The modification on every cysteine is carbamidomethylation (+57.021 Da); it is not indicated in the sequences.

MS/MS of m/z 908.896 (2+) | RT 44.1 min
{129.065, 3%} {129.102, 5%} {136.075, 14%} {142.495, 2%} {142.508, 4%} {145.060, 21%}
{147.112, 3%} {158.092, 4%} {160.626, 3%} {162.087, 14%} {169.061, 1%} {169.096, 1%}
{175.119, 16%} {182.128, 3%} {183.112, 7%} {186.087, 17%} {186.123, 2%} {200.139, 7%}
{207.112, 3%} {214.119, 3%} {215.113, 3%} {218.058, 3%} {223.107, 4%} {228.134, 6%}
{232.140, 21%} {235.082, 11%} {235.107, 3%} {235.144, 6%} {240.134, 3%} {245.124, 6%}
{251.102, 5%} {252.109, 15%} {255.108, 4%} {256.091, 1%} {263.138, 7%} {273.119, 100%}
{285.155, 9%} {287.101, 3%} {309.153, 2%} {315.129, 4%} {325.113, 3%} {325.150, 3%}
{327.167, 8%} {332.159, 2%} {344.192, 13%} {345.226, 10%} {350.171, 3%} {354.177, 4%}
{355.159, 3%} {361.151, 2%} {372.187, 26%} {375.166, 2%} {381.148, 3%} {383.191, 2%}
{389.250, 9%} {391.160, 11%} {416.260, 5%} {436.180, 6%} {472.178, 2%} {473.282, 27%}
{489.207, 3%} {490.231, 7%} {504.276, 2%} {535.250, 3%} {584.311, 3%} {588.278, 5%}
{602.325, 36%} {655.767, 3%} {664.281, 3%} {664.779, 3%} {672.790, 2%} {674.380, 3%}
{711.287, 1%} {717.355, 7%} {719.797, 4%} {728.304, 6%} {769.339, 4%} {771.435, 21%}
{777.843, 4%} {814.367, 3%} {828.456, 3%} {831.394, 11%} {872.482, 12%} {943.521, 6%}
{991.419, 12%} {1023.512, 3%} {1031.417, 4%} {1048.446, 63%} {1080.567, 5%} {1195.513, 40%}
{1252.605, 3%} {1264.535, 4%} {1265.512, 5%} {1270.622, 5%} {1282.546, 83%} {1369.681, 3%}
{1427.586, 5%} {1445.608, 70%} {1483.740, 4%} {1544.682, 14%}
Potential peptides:
#1 SGQVYSFGCNDEGALGR (0.99)
Modified residues: only the fixed ones; Chemical formula: C75H113N23O28S; Intensity explained: 75%; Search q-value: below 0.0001; Protein match: Regulator of chromosome condensation (RCC1, P18754); Position in protein: 85-101; Neutral mass: 1815.777 Da; Residues whose order the peaks leave open: S1-G2
Ions assigned: 175.12 y1; 232.14 y2; 345.23 y3; 416.26 y4; 473.28 y5; 602.33 y6; 717.36 y7; 831.39 y8; 991.42 y9; 1048.45 y10; 1195.51 y11; 1282.55 y12; 1445.61 y13; 1544.68 y14; 145.06 b2; 273.12 b3; 372.19 b4; 535.25 b5; 158.09 y1-NH3; 215.11 y2-NH3; 584.31 y6-H2O; 814.37 y8-NH3; 1031.42 y10-NH3; 1264.54 y12-H2O; 1265.51 y12-NH3; 1427.59 y13-H2O; 255.11 b3-H2O; 256.09 b3-NH3; 354.18 b4-H2O; 355.16 b4-NH3; 245.12 a3; 344.19 a4; 129.07 internal GA; 186.09 internal GQ; 200.14 internal QV-CO; 207.11 internal SF-CO; 218.06 internal GC; 223.11 internal YS-CO; 228.13 internal QV; 235.11 internal SF; 235.14 internal VY-CO; 251.10 internal YS; 263.14 internal VY; 285.16 internal GQV; 332.16 internal VYS-H2O; 350.17 internal VYS; 136.08 imm. Y

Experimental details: Biological source: Homo sapiens. The study examines how stable lentiviral overexpression of HDAC5 changes the proteome of four urothelial carcinoma cell lines (RT112, VM-Cub-1, SW1710, UM-UC-3), each compared with its vector-only control. A benign immortalized urothelial cell line (HBLAK) with vector only was included as a non-cancerous reference. Experimental condition: strain: RT-112; material: cultured cells; genotype: HDAC5 overexpression (lentiviral); health: urothelial carcinoma; medium: DMEM GlutaMAX with 10% fetal calf serum. Proteins were cut into peptides with trypsin. The peptide ions were fragmented by HCD; the mass spectrometer was Q Exactive.